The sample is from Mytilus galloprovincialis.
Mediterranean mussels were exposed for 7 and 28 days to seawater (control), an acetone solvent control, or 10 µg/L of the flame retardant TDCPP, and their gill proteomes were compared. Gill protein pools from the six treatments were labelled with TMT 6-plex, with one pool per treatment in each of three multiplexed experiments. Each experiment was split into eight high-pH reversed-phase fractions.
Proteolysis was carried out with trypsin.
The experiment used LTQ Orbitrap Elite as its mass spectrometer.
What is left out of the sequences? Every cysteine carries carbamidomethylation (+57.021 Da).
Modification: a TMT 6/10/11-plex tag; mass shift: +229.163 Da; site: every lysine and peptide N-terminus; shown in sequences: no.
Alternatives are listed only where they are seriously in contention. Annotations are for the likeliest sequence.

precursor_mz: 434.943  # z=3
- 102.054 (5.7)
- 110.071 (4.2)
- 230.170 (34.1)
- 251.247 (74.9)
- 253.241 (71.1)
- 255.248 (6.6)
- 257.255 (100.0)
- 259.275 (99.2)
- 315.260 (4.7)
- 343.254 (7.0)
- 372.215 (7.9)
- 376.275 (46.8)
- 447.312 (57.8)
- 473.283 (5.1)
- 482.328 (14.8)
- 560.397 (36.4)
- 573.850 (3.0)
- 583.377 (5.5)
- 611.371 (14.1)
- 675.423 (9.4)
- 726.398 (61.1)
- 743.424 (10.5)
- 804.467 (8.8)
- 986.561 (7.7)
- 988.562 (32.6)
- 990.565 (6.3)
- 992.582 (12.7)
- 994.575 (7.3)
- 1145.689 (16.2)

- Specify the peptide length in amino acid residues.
  A total of 7 residues.

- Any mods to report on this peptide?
  No, nothing to report.

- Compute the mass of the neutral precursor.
  Subtract 1.00728 from the m/z and multiply the result by 3: 1301.807 Da.

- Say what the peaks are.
  376.275 -> y1 | 447.312 -> y2 | 560.397 -> y3 | 675.423 -> y4 | 804.467 -> y5 | 343.254 -> b1 | 743.424 -> b4 | 372.215 -> b4 2+ | 482.328 -> b2-NH3 | 611.371 -> b3-NH3 | 726.398 -> b4-NH3 | 315.260 -> a1 | 102.054 -> imm(E) | 230.170 -> intact tag

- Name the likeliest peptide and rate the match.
  LREDLAK (prob. 0.98)

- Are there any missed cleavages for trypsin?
  Missed sites: 1, after R2.